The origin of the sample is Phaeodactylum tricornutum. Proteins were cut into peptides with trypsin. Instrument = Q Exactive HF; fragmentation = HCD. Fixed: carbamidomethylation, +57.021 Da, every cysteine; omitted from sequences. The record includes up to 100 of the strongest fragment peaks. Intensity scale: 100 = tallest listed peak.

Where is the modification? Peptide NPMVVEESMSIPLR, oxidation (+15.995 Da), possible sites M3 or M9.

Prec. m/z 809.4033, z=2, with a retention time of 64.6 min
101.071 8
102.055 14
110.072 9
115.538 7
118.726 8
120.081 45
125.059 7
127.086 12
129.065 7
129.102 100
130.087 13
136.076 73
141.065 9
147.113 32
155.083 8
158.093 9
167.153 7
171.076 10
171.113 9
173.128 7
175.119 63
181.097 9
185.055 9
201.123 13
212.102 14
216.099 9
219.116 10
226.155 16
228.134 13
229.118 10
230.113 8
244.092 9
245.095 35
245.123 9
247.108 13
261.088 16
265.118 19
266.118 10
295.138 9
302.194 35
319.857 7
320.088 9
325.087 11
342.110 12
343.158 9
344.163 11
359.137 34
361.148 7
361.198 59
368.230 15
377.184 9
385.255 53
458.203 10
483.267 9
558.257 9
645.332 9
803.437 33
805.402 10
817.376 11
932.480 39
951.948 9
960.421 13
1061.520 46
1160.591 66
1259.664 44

The modification is on M3: NPM[Oxidation]VVEESMSIPLR. Supporting ion data: y9 at 1061.520, y10 at 1160.591 and y11 at 1259.664. Fit: M3, not M9.

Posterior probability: 99%
Peaks accounted for: {"102.06": "imm E", "158.09": "y1-17", "175.12": "y1", "212.10": "b2", "295.14": "b3-64", "342.11": "b3-17", "344.16": "internal PM[Oxidation]V", "359.14": "b3", "368.23": "y3-17", "385.26": "y3", "458.20": "b4", "803.44": "y7", "932.48": "y8", "1061.52": "y9", "1160.59": "y10", "1259.66": "y11"}